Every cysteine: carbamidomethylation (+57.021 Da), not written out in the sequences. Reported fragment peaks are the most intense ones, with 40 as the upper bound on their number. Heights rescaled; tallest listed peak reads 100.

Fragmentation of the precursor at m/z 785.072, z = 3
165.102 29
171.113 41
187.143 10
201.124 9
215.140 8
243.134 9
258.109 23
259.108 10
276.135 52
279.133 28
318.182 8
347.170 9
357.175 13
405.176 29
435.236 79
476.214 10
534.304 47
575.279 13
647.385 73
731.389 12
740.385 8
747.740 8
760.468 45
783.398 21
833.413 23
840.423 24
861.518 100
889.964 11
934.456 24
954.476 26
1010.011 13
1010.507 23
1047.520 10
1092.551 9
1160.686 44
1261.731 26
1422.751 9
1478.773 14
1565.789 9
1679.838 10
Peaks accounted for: 279.133 is y(2); 435.236 is y(3); 534.304 is y(4); 647.385 is y(5); 760.468 is y(6); 861.518 is y(7); 1160.686 is y(9); 1261.731 is y(10); 1478.773 is y(12); 1565.789 is y(13); 783.398 is y(13)^2; 1679.838 is y(14); 840.423 is y(14)^2; 889.964 is y(15)^2; 954.476 is y(16)^2; 171.113 is b(2); 318.182 is b(3); 575.279 is b(5); 731.389 is y(12)-NH3^2; 1010.011 is y(17)-NH3^2; 187.143 is internal-TL-CO; 215.140 is internal-TL; 258.109 is internal-QE; 276.135 is internal-FQ; 347.170 is internal-AFQ; 357.175 is internal-QEV; 405.176 is internal-FQE; 476.214 is internal-AFQE; 1010.507 is y(17)-NH3^2 M+1
Proposed sequence: VAFQEVNSGCTGK(gg)TLLVRPY 99%
Mods: a diglycine remnant of ubiquitin on K13
Molecular formula: C103H165N29O32S
Species: Mus musculus
Specificity: one end was not made by the enzyme

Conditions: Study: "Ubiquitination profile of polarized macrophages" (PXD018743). organism=Mus musculus. Conditions of this sample: material: macrophages; treatment: interleukin-4; extract: K-ε-GG ubiquitin remnant peptide enrichment. Digestion protease: trypsin. The instrument in this experiment was Q Exactive; ions were fragmented by HCD.